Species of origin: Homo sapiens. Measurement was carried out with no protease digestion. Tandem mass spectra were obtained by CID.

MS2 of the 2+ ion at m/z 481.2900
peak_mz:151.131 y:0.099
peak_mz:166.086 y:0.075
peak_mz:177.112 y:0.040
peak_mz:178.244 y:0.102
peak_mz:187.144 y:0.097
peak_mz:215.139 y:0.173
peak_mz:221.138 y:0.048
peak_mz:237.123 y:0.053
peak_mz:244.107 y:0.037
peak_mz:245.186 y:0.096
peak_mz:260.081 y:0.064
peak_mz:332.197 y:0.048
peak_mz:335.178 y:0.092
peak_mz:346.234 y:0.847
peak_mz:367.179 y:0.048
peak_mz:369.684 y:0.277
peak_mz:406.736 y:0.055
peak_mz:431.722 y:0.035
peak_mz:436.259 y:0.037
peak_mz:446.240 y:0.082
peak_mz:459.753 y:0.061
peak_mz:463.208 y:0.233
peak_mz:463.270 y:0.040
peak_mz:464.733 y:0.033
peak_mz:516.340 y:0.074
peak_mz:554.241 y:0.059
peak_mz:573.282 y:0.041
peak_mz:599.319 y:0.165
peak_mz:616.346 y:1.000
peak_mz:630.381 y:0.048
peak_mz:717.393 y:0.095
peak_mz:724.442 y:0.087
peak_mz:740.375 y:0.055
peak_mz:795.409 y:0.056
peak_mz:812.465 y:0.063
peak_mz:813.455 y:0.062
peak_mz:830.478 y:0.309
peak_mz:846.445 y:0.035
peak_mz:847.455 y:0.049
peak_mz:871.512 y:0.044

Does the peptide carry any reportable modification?
No modification to report.

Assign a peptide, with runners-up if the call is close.
ALFNGLTLL
Confidence: 85%
Also possible: AIFNGLTLL (prob. 10%)
Mass alone cannot separate the I and L versions.

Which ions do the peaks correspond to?
187.144: int(LT-CO); 215.139: int(LT); 245.186: y2; 332.197: b3; 346.234: y3; 446.240: b4; 516.340: y5; 599.319: b6-NH3; 616.346: b6; 630.381: y6; 717.393: b7; 812.465: b8-H2O; 813.455: b8-NH3; 830.478: b8

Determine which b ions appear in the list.
b3, b4, b6, b7 and b8.

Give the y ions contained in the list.
y2, y3, y5 and y6.

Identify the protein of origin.
Reticulon-1 (RTN1, Q16799), residues 717 to 725; the same sequence is also encoded elsewhere (other genes: 2).